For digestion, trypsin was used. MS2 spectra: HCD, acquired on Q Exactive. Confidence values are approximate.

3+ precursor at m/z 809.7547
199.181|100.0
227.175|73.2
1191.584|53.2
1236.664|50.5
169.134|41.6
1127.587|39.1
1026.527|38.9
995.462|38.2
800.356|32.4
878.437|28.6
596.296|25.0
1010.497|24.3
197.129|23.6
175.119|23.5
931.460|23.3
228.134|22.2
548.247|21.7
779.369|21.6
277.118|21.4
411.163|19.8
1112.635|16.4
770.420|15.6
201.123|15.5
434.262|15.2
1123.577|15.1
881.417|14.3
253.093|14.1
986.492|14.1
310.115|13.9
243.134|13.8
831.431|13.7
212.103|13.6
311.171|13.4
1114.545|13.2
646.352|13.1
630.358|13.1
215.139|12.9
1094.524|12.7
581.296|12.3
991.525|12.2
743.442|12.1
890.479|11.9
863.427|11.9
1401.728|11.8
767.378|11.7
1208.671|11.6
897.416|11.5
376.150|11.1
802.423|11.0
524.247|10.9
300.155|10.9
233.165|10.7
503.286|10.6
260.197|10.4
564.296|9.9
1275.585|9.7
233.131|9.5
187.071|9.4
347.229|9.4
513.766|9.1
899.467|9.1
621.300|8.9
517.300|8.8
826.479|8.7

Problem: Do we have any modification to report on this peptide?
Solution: Yes. Modification list: oxidation on M17.

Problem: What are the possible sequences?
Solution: LLFELTGHDPLPVNNWM(ox)SSLK [very strong]

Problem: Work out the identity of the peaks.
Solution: int(PV-CO) (169.134), int(PV) (197.129), a2+ (199.181), int(SL) (201.123), int(LT) (215.139), b2+ (227.175), int(EL) (243.134), int(HD) (253.093), y2+ (260.197), int(FE) (277.118), int(GHD) (310.115), int(PVN) (311.171), y3+ (347.229), int(TGHD) (411.163), y4+ (434.262), b4+ (503.286), b9++ (513.766), y5-CH4SO+ (517.300), y10-CH4SO++ (564.296), y5+ (581.296), y10++ (596.296), y6+ (767.378), y7+ (881.417), y8-CH4SO+ (931.460), y8+ (995.462), b9+ (1026.527), y9+ (1094.524), b10+ (1123.577), y10-CH4SO+ (1127.587), y10+ (1191.584), a11+ (1208.671), b11+ (1236.664), y12+ (1401.728)